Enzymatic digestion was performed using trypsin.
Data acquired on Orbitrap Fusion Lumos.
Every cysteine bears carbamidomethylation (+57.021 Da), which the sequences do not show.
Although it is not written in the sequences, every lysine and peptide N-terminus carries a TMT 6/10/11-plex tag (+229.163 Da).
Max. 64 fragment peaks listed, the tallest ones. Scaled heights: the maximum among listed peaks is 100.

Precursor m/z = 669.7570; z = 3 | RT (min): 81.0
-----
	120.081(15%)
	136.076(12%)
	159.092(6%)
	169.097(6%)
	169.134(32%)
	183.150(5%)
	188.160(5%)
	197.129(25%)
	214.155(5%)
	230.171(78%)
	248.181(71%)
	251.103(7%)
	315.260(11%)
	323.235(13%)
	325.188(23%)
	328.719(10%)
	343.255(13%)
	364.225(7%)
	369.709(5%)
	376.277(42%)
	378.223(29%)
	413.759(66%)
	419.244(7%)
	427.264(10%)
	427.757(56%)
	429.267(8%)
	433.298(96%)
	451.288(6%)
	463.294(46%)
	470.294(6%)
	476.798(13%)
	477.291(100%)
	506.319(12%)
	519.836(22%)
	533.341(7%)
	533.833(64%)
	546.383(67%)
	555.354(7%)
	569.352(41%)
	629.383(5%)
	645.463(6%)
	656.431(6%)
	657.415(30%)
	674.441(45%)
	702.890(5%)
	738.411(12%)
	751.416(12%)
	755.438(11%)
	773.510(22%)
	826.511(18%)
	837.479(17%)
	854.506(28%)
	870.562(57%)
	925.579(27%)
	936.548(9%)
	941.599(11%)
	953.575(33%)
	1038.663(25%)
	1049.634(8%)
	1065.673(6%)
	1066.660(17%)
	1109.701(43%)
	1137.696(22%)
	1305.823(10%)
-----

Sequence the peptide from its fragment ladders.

Charge 3+ and m/z 669.7570 put the neutral mass of the precursor at 2006.249 Da.

With water plus a proton (19.018) as the starting point, the y ladder from the C-terminus reads:
y1 376.277: +357.259 = K(+229.16)
y2 433.298: +57.021 = G
y3 546.383: +113.085 = L/I
y4 674.441: +128.058 = Q
y5 773.510: +99.069 = V
y6 870.562: +97.052 = P
y7 941.599: +71.037 = A
The gap from the last y ion to the whole peptide (MH+) is 1065.66, which corresponds to an unresolved gap

b-ion ladder, read starting at the N-terminus, from a single proton (1.007):
b(n) 755.438: +754.431 = an unresolved gap
b(n) 854.506: +99.068 = V
b(n) 953.575: +99.069 = V
b(n) 1066.660: +113.085 = L/I
b(n) 1137.696: +71.036 = A

Partial sequence: [gap 754.431]VVLAPVQLGK. Each L may be isoleucine.

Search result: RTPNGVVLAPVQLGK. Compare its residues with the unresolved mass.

Gap 754.431 -> [TMT6plex]-RTPNG (754.429)
Its calculated mass is 2006.241 Da, and the precursor gives 2006.249.

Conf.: very strong, 99%
Assignments: {"477.291": "b7++", "433.298": "y2", "230.171": "cleaved tag", "546.383": "y3", "533.833": "b8++", "870.562": "y6", "427.757": "b6++", "674.441": "y4", "1109.701": "a9", "376.277": "y1", "569.352": "b9++", "953.575": "b7", "169.134": "int(PV-CO)", "657.415": "y4-NH3", "378.223": "b5++", "854.506": "b6", "925.579": "a7", "197.129": "int(PV)", "1038.663": "a8", "325.188": "int(PVQ)", "1137.696": "b9", "773.510": "y5", "826.511": "a6", "837.479": "b6-NH3", "1066.660": "b8", "738.411": "b5-NH3", "941.599": "y7", "755.438": "b5", "936.548": "b7-NH3", "1049.634": "b8-NH3", "419.244": "b6-NH3++", "169.097": "int(AP)", "656.431": "y4-H2O", "470.294": "b2-NH3", "369.709": "b5-NH3++"}